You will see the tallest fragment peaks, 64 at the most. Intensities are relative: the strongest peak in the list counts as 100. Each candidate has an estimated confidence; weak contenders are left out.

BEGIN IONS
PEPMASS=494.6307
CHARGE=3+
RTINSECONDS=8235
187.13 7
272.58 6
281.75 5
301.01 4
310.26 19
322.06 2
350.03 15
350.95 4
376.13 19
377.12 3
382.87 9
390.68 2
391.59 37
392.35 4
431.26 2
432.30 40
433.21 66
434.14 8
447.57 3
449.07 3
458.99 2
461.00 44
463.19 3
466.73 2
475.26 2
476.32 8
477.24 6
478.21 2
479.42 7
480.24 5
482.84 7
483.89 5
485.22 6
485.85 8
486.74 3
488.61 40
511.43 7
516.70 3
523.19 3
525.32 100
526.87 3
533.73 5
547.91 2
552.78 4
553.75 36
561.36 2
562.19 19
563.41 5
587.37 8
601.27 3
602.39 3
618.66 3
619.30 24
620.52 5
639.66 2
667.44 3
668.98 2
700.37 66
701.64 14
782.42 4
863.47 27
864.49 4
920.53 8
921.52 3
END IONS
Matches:
- [+229.1629]-FPLIYGEGK[+229.1629] (confidence 0.99)
Mods: a TMT 6/10/11-plex tag on the N-terminus and a TMT 6/10/11-plex tag on K9
Calculated mass: 1480.8695 Da
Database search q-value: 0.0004
Neutral mass: 1480.870 Da
Assignments: [(376.13, "y1"), (433.21, "y2"), (562.19, "y3"), (619.30, "y4"), (310.26, "y4++"), (782.42, "y5"), (391.59, "y5++"), (587.37, "b3"), (700.37, "b4"), (863.47, "b5"), (432.30, "b5++"), (920.53, "b6"), (461.00, "b6++"), (525.32, "b7++"), (382.87, "y5-H2O++"), (553.75, "b8++ or y8++"), (488.61, "p-H2O+++"), (434.14, "y2 isotope"), (864.49, "b5 isotope"), (921.52, "b6 isotope")]

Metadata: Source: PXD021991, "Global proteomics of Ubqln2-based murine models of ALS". Species in the dataset: Homo sapiens and Mus musculus. Sample conditions: material: hippocampus; tmt channels: Ubqln2 knockout and wild type littermates mixed; method: TMT10-plex SPS-MS3, Orbitrap Fusion; fraction: 9. Protein digestion was performed with trypsin. Precursors were fragmented using CID. Fragments were measured at unit resolution, so match them within 0.5 m/z.